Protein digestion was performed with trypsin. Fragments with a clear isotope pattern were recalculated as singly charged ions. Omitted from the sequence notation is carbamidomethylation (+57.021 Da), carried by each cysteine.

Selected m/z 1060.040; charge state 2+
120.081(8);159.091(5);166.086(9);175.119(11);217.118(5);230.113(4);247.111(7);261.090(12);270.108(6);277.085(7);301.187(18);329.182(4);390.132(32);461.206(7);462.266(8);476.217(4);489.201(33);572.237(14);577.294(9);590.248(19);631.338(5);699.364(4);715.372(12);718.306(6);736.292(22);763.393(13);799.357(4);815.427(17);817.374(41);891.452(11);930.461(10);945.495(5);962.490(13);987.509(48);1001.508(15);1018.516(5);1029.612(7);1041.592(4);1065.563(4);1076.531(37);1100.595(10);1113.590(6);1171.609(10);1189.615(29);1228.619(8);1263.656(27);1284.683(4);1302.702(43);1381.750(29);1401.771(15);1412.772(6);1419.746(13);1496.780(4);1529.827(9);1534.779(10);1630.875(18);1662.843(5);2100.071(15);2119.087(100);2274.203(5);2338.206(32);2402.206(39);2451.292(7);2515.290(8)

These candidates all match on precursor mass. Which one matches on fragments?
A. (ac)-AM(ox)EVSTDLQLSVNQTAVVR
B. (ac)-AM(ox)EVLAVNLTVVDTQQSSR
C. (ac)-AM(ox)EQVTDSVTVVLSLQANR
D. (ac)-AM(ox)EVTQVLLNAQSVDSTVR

It's D: (ac)-AM(ox)EVTQVLLNAQSVDSTVR. Compare the matched b and y ions: 5 for A, 5 for B, 5 for C and 20 for D.

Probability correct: 0.99
Annotated peaks: 1302.702 y12+, 817.374 b7+, 1076.531 y10+, 489.201 b4+, 390.132 b3+, 1189.615 y11+, 590.248 b5+, 1630.875 y15+, 1401.771 y13+, 572.237 b5-H2O+, 962.490 y9+, 763.393 y7+, 261.090 b2+, 891.452 y8+, 175.119 y1+, 1171.609 y11-H2O+, 930.461 b8+, 1529.827 y14+, 577.294 y5+, 462.266 y4+, 1228.619 b11+, 277.085 int(M(ox)E), 461.206 a4+, 718.306 b6+, 799.357 b7-H2O+, 1284.683 y12-H2O+, 329.182 int(VTQ), 230.113 int(TQ)